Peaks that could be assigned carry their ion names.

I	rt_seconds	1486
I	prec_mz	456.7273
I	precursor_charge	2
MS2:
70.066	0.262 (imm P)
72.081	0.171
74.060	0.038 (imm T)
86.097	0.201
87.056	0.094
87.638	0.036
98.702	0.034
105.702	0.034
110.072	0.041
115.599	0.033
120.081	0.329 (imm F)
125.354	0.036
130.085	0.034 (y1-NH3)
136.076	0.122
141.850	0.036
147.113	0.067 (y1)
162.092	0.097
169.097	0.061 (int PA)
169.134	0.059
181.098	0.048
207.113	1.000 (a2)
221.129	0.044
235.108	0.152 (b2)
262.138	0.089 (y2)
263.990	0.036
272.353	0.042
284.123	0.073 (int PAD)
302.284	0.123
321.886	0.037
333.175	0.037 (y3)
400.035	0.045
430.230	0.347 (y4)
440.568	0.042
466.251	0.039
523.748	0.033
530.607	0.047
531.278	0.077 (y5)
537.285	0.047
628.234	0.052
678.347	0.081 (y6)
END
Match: SFFTPADK (high, 99%)
Modified residues: none | Molecular formula: C43H61N9O13 | Calculated monoisotopic mass: 911.4389 Da | Precursor mass error: +1.3 ppm | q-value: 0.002 | Stretches of unproven order: S1-F2

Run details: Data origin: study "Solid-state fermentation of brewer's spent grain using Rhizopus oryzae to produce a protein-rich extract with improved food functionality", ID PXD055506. Species listed for the study: Hordeum vulgare and Rhizopus arrhizus. Brewer's spent grain, a brewing side stream, was fermented in solid state with the edible fungus Rhizopus oryzae to make a protein-rich extract for food use. Proteomics characterised the protein composition of raw and fermented spent grain and of protein extracts made from fermented and non-fermented grain, including different fermentation times. Experimental condition: treatment: solid-state fermentation with Rhizopus oryzae; material: brewer's spent grain. Digestion was done with trypsin. Tandem mass spectra were obtained on Q Exactive HF by means of HCD fragmentation.